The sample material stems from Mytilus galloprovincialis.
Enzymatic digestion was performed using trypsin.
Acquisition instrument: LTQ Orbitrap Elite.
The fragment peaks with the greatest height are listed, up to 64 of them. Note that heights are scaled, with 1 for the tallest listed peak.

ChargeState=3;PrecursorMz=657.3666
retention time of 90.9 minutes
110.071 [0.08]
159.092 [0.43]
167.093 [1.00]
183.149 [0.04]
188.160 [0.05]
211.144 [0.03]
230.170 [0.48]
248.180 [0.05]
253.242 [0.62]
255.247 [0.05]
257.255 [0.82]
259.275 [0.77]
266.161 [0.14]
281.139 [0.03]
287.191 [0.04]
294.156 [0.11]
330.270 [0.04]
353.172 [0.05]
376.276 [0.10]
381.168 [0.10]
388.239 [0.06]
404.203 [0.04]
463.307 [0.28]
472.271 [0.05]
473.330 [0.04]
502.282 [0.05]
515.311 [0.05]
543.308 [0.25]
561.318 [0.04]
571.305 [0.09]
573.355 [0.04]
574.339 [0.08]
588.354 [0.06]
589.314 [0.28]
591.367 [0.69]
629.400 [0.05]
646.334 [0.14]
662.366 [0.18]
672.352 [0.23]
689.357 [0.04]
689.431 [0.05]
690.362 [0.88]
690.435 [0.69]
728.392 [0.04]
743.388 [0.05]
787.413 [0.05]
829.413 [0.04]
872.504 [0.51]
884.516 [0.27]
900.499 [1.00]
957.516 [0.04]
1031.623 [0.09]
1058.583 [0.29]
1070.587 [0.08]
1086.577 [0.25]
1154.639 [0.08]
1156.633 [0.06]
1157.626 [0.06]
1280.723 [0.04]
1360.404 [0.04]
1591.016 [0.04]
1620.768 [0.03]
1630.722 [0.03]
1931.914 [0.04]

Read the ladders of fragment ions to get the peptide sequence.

The neutral mass of the precursor (m/z 657.3666, 3+) is 1969.078 Da.

The y-ion series, read from the C-terminus, with a start of 19.018 (water plus a proton):
y1 376.276: +357.258 = K(+229.16)
y2 463.307: +87.031 = S
y3 591.367: +128.060 = Q
y4 690.435: +99.068 = V
y5 884.516: +194.081 = H(+57.02)
y6 1070.587: +186.071 = W
y8 1280.723: +210.136 = a mass that would fit L/I + P
The last y ion falls 689.36 short of MH+, which corresponds to residues left unassigned

b series, reading in from the N-terminus, initial value a proton (1.007):
b1 287.191: +286.184 = G with the terminal +229.16
b2 388.239: +101.048 = T
b(n) 502.282: +114.043 = possibly N, or G + G
b(n) 589.314: +87.032 = S
b(n) 690.362: +101.048 = T
b(n) 787.413: +97.051 = P
b(n) 900.499: +113.086 = L/I
b(n) 1086.577: +186.078 = W

From these steps alone: (+229.16)-GT{114.043}STPLWH(+57.02)VQSK(+229.16). Leu and Ile weigh the same, so both are written L.

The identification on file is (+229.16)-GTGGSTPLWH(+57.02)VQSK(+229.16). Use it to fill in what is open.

Gap 114.043 -> GG (114.043)
Whole peptide: calculated 1969.079 Da, measured 1969.078.

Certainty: 0.90
Explained peaks: imm(H) (110.071), imm(W) (159.092), internal-PL-CO (183.149), internal-PL (211.144), cleaved tag (230.170), internal-H(+57.02)V-CO (266.161), b1 (287.191), internal-H(+57.02)V (294.156), internal-WH(+57.02)-CO (353.172), y1 (376.276), internal-WH(+57.02) (381.168), b2 (388.239), y2 (463.307), b4 (502.282), a5 (561.318), b5-H2O (571.305), y3-H2O (573.355), y3-NH3 (574.339), b5 (589.314), y3 (591.367), a6 (662.366), b6-H2O (672.352), b6 (690.362), y4 (690.435), b7 (787.413), a8 (872.504), y5 (884.516), b8 (900.499), a9 (1058.583), y6 (1070.587), b9 (1086.577), y8 (1280.723)